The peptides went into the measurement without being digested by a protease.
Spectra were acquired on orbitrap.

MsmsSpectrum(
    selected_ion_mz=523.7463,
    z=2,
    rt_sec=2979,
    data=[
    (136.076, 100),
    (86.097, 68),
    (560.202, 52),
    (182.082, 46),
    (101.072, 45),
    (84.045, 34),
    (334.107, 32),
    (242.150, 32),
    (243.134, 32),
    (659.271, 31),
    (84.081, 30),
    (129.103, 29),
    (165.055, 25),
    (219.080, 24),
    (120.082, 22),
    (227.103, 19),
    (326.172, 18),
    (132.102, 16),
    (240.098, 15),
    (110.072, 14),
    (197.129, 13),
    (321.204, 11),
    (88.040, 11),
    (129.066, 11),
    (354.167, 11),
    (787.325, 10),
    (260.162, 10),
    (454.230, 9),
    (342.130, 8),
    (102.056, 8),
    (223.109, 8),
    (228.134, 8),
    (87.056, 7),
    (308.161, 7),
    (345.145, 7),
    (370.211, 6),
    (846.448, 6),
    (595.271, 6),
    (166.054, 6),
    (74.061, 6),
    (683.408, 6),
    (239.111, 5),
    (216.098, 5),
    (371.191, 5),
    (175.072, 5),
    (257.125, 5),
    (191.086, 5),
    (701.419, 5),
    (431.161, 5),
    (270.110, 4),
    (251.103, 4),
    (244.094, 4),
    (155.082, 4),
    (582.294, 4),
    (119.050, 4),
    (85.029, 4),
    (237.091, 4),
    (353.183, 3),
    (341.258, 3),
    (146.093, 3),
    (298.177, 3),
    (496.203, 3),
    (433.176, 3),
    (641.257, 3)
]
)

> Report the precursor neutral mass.
(m/z − 1.00728) × 2 = 1045.478 Da.

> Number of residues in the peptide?
9 residues.

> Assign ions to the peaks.
132.102: y1 +I, 260.162: y2 +Q, 219.080: b2 +M[Oxidation]A, 334.107: b3 +D, 431.161: b4 +P, 560.202: b5 +E, 659.271: b6 +V, 787.325: b7 +Q, 242.150: y2-H2O, 243.134: y2-NH3, 370.211: y3-H2O, 371.191: y3-NH3, 155.082: b2-CH4SO, 270.110: b3-CH4SO, 496.203: b5-CH4SO, 595.271: b6-CH4SO, 641.257: b6-H2O, 191.086: a2, 308.161: internal-PEV-H2O, 326.172: internal-PEV, 342.130: internal-DPE, 454.230: internal-PEVQ, 84.045: imm E-H2O, 86.097: imm L/I, 88.040: imm D, 101.072: imm Q, 102.056: imm E

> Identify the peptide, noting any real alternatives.
M[Oxidation]ADPEVQQI
Confidence: 99%
Runners-up: n/a

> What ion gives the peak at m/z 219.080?
You are looking at b2 at m/z 219.080, which corresponds to the first 2 residues (MA), charge 1+.

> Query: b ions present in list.
b2, b3, b4, b5, b6 and b7.

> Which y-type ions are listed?
y1 and y2.